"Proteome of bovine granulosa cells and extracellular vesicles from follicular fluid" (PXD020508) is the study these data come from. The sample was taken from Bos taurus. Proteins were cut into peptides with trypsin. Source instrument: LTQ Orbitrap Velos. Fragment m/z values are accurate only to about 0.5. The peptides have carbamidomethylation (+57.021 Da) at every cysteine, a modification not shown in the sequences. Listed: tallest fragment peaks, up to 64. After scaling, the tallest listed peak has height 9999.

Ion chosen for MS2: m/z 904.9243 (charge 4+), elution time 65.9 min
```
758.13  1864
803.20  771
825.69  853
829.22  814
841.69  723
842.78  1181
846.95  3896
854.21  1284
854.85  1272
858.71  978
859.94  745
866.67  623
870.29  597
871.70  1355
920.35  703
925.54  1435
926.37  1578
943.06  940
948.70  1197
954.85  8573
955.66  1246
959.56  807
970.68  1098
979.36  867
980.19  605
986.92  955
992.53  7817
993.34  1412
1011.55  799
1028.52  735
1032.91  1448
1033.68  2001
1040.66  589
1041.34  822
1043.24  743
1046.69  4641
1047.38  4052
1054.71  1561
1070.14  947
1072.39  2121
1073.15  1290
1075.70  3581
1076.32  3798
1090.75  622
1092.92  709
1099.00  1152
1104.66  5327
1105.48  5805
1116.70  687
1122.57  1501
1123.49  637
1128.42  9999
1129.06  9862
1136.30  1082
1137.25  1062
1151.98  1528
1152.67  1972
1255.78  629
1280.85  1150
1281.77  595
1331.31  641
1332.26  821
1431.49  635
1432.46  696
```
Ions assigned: {"959.56": "y_9", "871.70": "y_16²⁺", "979.36": "y_18²⁺ +SK", "1043.24": "y_19²⁺ +K", "1136.30": "y_20²⁺ +W", "1280.85": "y_23²⁺ +SSD", "1331.31": "y_24²⁺ +T", "925.54": "y_25³⁺ +L", "1431.49": "y_26²⁺ +S", "954.85": "y_26³⁺", "992.53": "y_27³⁺ +L", "1046.69": "y_28³⁺ +Y", "1075.70": "y_29³⁺ +S", "1104.66": "y_30³⁺ +S", "1128.42": "y_31³⁺ +A"}
Match: YAASSYLSLTSSDWKSKGSYSCEVTHEGSTVTK
How sure: 0.99
Competing matches: none in contention
Molecular formula: C156H238N40O57S
Theoretical neutral mass: 3615.6675 Da
Error: +0.2 ppm
Explained intensity: 40%
Backbone bonds with an ion: 14 of 32
Residues the ladder does not order: Y1-A2, S11-D13, S16-K17, G18-V24, T25-K33